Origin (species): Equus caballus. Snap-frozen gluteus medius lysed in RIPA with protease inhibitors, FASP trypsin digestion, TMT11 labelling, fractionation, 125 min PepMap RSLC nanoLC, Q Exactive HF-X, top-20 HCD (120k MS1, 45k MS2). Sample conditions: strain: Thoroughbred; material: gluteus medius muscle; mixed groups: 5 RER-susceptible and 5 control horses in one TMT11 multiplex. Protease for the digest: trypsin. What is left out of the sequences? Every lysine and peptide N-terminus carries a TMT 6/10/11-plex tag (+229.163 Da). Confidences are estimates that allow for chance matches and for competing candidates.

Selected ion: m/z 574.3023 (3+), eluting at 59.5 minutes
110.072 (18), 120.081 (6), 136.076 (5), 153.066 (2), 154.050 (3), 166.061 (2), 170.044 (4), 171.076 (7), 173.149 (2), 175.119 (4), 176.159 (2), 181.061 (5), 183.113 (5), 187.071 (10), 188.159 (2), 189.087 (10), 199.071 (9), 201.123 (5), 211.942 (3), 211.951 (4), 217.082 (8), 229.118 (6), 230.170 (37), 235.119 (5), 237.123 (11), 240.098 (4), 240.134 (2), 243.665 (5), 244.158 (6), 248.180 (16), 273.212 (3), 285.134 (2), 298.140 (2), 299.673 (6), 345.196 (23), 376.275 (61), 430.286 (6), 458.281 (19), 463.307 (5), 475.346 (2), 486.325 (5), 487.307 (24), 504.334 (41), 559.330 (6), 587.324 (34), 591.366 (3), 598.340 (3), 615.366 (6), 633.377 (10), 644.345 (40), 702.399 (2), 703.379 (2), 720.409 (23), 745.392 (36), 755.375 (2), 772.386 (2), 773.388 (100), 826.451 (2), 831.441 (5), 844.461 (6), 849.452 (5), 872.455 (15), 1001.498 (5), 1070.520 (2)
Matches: {"DLEGEVESEQK": "confident"}
Mods: only the fixed ones
Calculated mass: 1719.8933 Da
Backbone bonds with an ion: 10 of 10
Measured neutral mass: 1719.885 Da
Peak annotations:
mz,ion
187.071,int. EG
189.087,int. ES-CO
199.071,int. ES-H2O
201.123,int. EV-CO
217.082,int. ES
229.118,int. EV
230.170,cleaved tag
244.158,y2-NH3++
345.196,b1
376.275,y1
430.286,a2
458.281,b2
486.325,y2-H2O
487.307,y2-NH3
504.334,y2
559.330,a3
587.324,b3
615.366,y3-H2O
633.377,y3
644.345,b4
702.399,y4-H2O
703.379,y4-NH3
720.409,y4
745.392,a5
755.375,b5-H2O
773.388,b5
831.441,y5-H2O
844.461,a6
849.452,y5
872.455,b6
1001.498,b7
1070.520,b8-H2O